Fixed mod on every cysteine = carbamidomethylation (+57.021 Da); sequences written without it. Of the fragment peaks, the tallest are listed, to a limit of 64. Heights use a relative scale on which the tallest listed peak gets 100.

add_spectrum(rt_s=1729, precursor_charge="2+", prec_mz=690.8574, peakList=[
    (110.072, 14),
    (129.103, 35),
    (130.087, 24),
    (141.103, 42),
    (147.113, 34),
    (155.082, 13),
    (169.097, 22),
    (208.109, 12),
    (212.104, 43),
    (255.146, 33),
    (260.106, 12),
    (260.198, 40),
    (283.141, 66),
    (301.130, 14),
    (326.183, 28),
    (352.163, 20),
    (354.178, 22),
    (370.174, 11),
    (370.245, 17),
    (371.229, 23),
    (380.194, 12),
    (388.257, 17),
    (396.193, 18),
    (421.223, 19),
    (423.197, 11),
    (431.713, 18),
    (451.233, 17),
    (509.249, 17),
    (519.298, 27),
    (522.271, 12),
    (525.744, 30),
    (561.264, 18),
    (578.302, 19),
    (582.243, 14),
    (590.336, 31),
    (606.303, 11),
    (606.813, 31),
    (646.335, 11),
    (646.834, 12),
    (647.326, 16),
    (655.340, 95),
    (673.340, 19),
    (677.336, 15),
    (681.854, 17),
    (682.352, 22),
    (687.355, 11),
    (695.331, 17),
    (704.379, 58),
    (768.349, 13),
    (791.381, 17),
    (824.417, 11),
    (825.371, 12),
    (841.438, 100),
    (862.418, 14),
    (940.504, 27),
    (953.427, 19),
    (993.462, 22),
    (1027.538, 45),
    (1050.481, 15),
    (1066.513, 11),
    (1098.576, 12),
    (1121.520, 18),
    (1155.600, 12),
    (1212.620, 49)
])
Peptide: APGGASVHNAMQLK 0.99
Modifications: none | Error: +1.6 ppm | Intensity explained: 83% | Cleavages seen: 13 of 13 | Measured neutral mass: 1379.700 Da
Assignments: 110.072 -> immonium H | 129.103 -> y1-H2O | 130.087 -> y1-NH3 | 141.103 -> a2 | 147.113 -> y1 | 155.082 -> internal PG | 169.097 -> b2 | 208.109 -> b3-H2O | 212.104 -> internal PGG | 255.146 -> a4 | 260.106 -> internal MQ | 260.198 -> y2 | 283.141 -> b4 | 326.183 -> a5 | 354.178 -> b5 | 370.174 -> internal PGGAS | 370.245 -> y3-H2O | 371.229 -> y3-NH3 | 388.257 -> y3 | 396.193 -> b9(2+) | 421.223 -> y7(2+) | 423.197 -> b6-H2O | 431.713 -> b10(2+) | 519.298 -> y4 | 522.271 -> b7-H2O | 561.264 -> b12(2+) | 578.302 -> y11(2+) | 590.336 -> y5 | 606.813 -> y12(2+) | 646.335 -> y13-H2O(2+) | 646.834 -> y13-H2O(2+) isotope | 655.340 -> y13(2+) | 677.336 -> b8 | 681.854 -> prec-H2O(2+) | 682.352 -> prec-NH3(2+) | 687.355 -> y6-NH3 | 704.379 -> y6 | 791.381 -> b9 | 824.417 -> y7-NH3 | 841.438 -> y7 | 862.418 -> b10 | 940.504 -> y8 | 993.462 -> b11 | 1027.538 -> y9 | 1098.576 -> y10 | 1121.520 -> b12 | 1155.600 -> y11 | 1212.620 -> y12

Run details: This sample is of Homo sapiens origin. Digestion of the proteins employed trypsin. Fragmentation was carried out by HCD.